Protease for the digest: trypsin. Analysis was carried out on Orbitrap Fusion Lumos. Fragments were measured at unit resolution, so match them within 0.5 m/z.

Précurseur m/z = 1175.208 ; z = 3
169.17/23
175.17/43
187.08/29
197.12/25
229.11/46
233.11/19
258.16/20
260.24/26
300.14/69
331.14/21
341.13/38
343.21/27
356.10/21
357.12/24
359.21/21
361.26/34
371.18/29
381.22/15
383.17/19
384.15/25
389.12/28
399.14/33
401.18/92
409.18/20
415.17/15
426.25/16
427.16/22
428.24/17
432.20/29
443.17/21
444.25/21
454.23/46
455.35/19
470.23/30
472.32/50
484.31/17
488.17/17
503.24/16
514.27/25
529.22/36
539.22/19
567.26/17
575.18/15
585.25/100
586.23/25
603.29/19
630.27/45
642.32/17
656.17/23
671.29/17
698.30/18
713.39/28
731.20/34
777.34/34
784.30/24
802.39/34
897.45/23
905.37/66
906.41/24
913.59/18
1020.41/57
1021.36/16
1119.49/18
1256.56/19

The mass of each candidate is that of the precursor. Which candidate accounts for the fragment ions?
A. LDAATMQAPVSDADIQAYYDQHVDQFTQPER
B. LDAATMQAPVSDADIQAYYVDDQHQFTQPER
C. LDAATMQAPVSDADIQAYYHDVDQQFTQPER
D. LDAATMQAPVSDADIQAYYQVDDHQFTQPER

Best fit: A
b and y ions that find a matching peak: 18 for A, 16 for B, 16 for C and 15 for D.

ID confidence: secure
Peak identities: 175.17 -> y1; 401.18 -> y3; 529.22 -> y4; 630.27 -> y5; 777.34 -> y6; 905.37 -> y7; 1020.41 -> y8; 1119.49 -> y9; 1256.56 -> y10; 913.59 -> y14++; 229.11 -> b2; 300.14 -> b3; 371.18 -> b4; 472.32 -> b5; 603.29 -> b6; 731.20 -> b7; 802.39 -> b8; 383.17 -> y3-H2O; 384.15 -> y3-NH3; 454.23 -> b5-H2O; 585.25 -> b6-H2O; 784.30 -> b8-H2O; 343.21 -> a4; 713.39 -> b7-H2O or y17+++; 455.35 -> b5-H2O M+1; 586.23 -> b6-H2O M+1; 906.41 -> y7 M+1; 1021.36 -> y8 M+1